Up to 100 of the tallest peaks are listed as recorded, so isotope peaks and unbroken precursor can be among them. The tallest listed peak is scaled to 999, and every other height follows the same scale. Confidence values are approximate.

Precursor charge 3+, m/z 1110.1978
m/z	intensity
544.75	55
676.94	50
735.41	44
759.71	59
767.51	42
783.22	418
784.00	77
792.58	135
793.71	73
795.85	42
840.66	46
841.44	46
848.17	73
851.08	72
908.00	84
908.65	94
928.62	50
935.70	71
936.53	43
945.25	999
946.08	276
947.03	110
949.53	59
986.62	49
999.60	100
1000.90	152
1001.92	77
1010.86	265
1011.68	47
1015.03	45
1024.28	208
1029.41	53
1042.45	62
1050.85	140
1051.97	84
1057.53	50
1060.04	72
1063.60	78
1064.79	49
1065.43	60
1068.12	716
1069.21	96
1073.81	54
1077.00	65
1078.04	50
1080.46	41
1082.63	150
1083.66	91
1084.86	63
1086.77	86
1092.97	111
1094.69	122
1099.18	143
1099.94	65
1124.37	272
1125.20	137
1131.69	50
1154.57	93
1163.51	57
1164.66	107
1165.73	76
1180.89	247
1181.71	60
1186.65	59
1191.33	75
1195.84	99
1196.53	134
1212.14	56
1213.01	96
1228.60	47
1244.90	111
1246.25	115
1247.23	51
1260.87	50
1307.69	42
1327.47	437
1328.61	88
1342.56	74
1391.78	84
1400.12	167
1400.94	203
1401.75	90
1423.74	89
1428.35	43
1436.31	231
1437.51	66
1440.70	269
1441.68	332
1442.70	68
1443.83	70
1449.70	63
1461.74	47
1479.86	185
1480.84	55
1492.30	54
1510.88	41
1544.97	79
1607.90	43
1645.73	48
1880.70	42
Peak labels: 735.41 = y6, 792.58 = y7, 1063.60 = y9, 1449.70 = y12, 783.22 = y13++, 945.25 = y16++, 1010.86 = y17++, 1124.37 = y19++, 1180.89 = y20++, 1400.12 = y23++, 1082.63 = b9, 1195.84 = b10, 1440.70 = b12, 1423.74 = b12-NH3, 793.71 = y7 13C, 1064.79 = y9 13C, 1083.66 = b9 13C
Possible sequences:
1. DQQSAFYEILNMPNLN[Deamidated]EEQRN[Deamidated]GFIQSLK | low
2. DQQSAFYEILNMPN[Deamidated]LNEEQRN[Deamidated]GFIQSLK | very low
3. DQQSAFYEILNMPNLNEEQ[Deamidated]RN[Deamidated]GFIQSLK | very low
These differ only in where the modification sits.
Protein: Immunoglobulin G-binding protein A (spa, P38507)
Location: 103-130

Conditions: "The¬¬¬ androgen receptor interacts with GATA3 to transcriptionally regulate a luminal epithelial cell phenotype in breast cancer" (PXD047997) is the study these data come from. The material is from Homo sapiens. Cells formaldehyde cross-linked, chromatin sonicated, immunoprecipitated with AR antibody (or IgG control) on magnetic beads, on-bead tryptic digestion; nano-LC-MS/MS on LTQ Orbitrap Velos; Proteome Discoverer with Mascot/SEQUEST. The sample: material: breast cancer cell line chromatin; extract: chromatin immunoprecipitation (RIME). Digestion protease: trypsin. MS/MS on LTQ Orbitrap Velos, fragmentation by CID. Low-resolution MS/MS; allow 0.5 m/z on fragment masses.